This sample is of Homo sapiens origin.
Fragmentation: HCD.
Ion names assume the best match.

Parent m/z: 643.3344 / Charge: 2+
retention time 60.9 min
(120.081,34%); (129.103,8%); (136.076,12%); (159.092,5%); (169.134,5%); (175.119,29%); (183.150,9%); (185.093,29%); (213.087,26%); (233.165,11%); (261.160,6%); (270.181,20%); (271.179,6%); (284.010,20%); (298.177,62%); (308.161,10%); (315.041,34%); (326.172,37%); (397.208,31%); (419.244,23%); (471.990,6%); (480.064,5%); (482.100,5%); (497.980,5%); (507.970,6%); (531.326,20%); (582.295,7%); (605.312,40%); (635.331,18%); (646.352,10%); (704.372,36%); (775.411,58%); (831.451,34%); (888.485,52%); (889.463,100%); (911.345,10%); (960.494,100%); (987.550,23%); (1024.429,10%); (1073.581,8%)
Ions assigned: 175.119 = y1, 419.244 = y3, 605.312 = y5, 704.372 = y6, 775.411 = y7, 889.463 = y8, 960.494 = y9, 1073.581 = y10, 213.087 = b2, 326.172 = b3, 397.208 = b4, 582.295 = b6, 271.179 = y2-NH3, 308.161 = b3-H2O, 185.093 = a2, 298.177 = a3
Peptide: DPIANAVADMLR - 0.99
Modified residues: none | Molecular formula: C54H92N16O18S | Monoisotopic mass: 1284.6496 Da | Species: Homo sapiens | Measured neutral mass: 1284.654 Da